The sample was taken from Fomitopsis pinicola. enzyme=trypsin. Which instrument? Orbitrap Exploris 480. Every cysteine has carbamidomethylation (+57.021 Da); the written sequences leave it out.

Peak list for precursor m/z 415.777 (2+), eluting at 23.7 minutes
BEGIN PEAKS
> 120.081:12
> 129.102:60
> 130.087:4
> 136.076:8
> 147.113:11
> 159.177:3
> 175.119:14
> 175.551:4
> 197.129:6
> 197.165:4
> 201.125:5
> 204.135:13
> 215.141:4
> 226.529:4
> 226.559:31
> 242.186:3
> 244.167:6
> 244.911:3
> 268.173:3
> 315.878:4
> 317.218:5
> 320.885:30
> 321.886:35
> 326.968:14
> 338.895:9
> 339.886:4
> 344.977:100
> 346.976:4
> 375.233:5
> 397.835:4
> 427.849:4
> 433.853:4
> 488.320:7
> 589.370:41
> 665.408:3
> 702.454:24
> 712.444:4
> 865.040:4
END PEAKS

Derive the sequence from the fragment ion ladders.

The neutral mass is 829.539 Da for the 2+ precursor at m/z 415.777.

We read the y series from the C-terminus, starting from water plus a proton (19.018):
y1 175.119: +156.101 = R
y3 375.233: +200.114 = a mass that would fit L/I + S, or T + V
y4 488.320: +113.087 = L/I
y5 589.370: +101.050 = T
y6 702.454: +113.084 = L/I
From the last y ion to the whole peptide (MH+): 128.09 = K

Reading, N- to C-terminus: KLTL{200.114}R (unresolved stretches are given as masses). L stands for leucine or isoleucine, which have the same mass.

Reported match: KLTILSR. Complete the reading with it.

Gap 200.114 -> LS (200.116)
Its calculated mass is 829.539 Da, and the precursor gives 829.539.

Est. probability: 98%
Peak labels: 175.12: y1, 242.19: b2, 375.23: y3, 488.32: y4, 589.37: y5, 702.45: y6